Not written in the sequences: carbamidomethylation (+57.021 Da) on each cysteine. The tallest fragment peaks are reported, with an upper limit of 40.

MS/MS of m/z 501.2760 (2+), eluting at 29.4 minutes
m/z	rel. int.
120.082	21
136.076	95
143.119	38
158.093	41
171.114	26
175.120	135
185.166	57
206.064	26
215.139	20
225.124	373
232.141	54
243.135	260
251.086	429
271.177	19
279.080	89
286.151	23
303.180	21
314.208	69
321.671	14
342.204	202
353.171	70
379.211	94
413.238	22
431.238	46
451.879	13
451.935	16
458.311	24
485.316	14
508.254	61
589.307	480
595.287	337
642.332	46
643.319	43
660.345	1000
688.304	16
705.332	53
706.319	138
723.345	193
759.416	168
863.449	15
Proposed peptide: (ac)-SLVASAQQR
Confidence in the match: very strong
Modified residues: acetylation on the N-terminus; Molecular formula: C41H72N14O15; Monoisotopic mass: 1000.5302 Da; Precursor error: +7.3 ppm; From protein: E3 ubiquitin-protein ligase RNF166 (RNF166, Q96A37); Protein's organism: Homo sapiens; Order not shown by the fragments: S1-L2, S5-A6
Peaks accounted for:
175.120	y1
303.180	y2
431.238	y3
589.307	y5
660.345	y6
759.416	y7
243.135	b2
342.204	b3
413.238	b4
158.093	y1-NH3
286.151	y2-NH3
642.332	y6-H2O
643.319	y6-NH3
321.671	y6-H2O^2
225.124	b2-H2O
215.139	a2
314.208	a3
143.119	internal-VA-CO
171.114	internal-VA

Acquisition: Sample: Homo sapiens. Digestion enzyme: trypsin. Acquired with HCD fragmentation.